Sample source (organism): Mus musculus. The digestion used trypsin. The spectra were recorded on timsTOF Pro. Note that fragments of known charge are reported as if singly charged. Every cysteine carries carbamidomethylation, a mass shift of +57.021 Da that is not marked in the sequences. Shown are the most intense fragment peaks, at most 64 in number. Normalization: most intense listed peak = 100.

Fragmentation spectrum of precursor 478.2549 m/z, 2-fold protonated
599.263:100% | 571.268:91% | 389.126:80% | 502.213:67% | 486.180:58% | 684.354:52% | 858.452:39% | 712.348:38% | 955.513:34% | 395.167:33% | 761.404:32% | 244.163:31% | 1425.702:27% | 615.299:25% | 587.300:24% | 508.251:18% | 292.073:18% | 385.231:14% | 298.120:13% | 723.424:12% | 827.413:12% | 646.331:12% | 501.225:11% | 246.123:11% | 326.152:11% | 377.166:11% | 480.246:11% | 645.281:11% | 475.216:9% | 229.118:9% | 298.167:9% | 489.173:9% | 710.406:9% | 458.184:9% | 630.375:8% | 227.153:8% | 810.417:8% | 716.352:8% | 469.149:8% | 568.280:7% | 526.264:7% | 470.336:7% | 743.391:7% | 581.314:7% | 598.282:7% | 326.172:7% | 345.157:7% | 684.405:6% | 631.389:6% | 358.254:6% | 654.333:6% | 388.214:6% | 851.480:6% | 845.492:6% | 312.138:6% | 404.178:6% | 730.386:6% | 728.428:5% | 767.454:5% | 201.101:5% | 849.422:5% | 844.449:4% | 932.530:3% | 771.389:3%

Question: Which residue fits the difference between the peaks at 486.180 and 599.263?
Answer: Here the gap is 113.083, a match for leucine or isoleucine (L/I) with its residue mass of 113.084.

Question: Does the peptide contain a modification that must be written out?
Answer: No reportable modification.

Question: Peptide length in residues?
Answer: Number of residues: 8.

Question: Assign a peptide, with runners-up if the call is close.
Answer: PPMCILPK (confidence 0.99)

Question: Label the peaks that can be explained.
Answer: 599.263: b5, 571.268: a5, 389.126: int PMC, 502.213: int PMCI, 486.180: b4, 684.354: a6, 858.452: y7, 712.348: b6, 761.404: y6, 244.163: y2, 615.299: int PMCIL, 326.152: b3, 458.184: a4, 227.153: y4-NH3(2+), 470.336: y4

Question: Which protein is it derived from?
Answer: Serine peptidase inhibitor, Kunitz type, 3 (Spint3, Q3UW09), residues 32 to 39.

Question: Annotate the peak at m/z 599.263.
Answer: What appears at m/z 599.263 is b5, namely the first 5 residues (PPMCI), charge 1+.